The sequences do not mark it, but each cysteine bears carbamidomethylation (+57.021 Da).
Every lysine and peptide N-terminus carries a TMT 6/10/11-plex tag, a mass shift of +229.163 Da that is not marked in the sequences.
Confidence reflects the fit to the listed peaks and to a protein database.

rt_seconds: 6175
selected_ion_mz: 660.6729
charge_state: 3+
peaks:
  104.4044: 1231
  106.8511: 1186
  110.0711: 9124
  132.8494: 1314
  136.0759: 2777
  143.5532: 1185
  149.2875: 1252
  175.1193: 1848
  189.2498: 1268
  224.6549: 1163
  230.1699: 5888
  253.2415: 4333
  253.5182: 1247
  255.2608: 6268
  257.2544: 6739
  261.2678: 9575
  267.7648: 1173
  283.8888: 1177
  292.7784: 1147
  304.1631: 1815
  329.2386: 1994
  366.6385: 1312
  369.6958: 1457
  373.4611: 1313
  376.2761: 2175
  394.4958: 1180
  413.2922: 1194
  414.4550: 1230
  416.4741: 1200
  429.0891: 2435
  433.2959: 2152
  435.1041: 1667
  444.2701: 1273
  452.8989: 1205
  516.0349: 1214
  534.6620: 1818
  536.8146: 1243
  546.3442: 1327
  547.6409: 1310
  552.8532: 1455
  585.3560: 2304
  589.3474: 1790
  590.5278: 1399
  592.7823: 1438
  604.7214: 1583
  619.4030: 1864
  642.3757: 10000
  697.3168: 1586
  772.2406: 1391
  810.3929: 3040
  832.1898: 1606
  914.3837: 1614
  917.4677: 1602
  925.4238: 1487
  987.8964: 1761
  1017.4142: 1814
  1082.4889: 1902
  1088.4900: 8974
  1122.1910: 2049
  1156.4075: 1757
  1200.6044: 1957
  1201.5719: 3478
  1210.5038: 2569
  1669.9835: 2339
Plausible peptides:
* VQQGHIYDLYTEER 99%
Elemental formula: C85[13C]4H135N22[15N]O28
Precursor mass error: +0.9 ppm
Explained intensity: 36%
Backbone bonds with an ion: 10 of 13
Precursor neutral mass: 1978.997 Da
Order taken from the database: Y10-E12
Explained peaks:
ion	m/z
H immonium	110.0711
Y immonium	136.0759
y_1	175.1193
whole tag	230.1699
y_2	304.1631
b_1	329.2386
b_3	585.3560
y_9-17^2	592.7823
b_4	642.3757
y_5	697.3168
y_6	810.3929
y_7	925.4238
y_8	1088.4900
y_9	1201.5719

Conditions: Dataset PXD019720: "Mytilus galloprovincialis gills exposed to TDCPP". This sample is of Mytilus galloprovincialis origin. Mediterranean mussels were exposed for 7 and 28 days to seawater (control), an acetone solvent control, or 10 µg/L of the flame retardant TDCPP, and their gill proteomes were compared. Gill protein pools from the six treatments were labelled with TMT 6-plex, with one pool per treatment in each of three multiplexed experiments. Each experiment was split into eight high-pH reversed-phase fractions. The sample: run type: fraction series; material: gills; mixed conditions: control, solvent control (acetone) and TDCPP 10 µg/L at 7 and 28 days; extract: high pH reversed-phase peptide fraction; fraction: fraction 3. Protein digestion was performed with trypsin. Recorded on LTQ Orbitrap Elite.